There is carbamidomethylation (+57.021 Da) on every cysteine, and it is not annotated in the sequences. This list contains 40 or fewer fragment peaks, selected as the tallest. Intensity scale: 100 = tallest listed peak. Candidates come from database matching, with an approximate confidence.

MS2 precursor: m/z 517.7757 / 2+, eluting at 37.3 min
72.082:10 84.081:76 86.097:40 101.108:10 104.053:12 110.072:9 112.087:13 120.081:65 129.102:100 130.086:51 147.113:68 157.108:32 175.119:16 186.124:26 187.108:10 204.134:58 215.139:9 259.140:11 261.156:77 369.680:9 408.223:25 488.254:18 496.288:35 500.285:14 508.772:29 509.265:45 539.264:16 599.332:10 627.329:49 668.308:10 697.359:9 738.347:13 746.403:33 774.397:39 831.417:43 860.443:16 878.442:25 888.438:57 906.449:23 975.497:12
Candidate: RPIEMFGGK
P(correct): 99%
Mods: none | Calculated mass: 1033.5379 Da | Precursor error: -1.0 ppm | Bond coverage: 7 of 8 | Stretches of unproven order: P2-I3
Peaks accounted for: immonium K-NH3 at 84.08, immonium L/I at 86.10, immonium K at 101.11, immonium M at 104.05, immonium R-NH3 at 112.09, immonium F at 120.08, y1-H2O at 129.10, y1-NH3 at 130.09, y1 at 147.11, y2-H2O at 186.12, y2-NH3 at 187.11, y2 at 204.13, y3 at 261.16, y4 at 408.22, b4 at 496.29, precursor-H2O 2+ at 508.77, precursor-NH3 2+ at 509.27, y5 at 539.26, a5 at 599.33, b5 at 627.33, y6 at 668.31, a6 at 746.40, b6 at 774.40, b7 at 831.42, a8 at 860.44, y8 at 878.44, b8 at 888.44

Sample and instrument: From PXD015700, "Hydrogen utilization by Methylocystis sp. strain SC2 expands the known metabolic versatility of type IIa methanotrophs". Origin (species): Methylocystis hydrogenophila. Sample details: strain: SC2; material: cells. Digestion: trypsin. Note that the instrument was Q Exactive.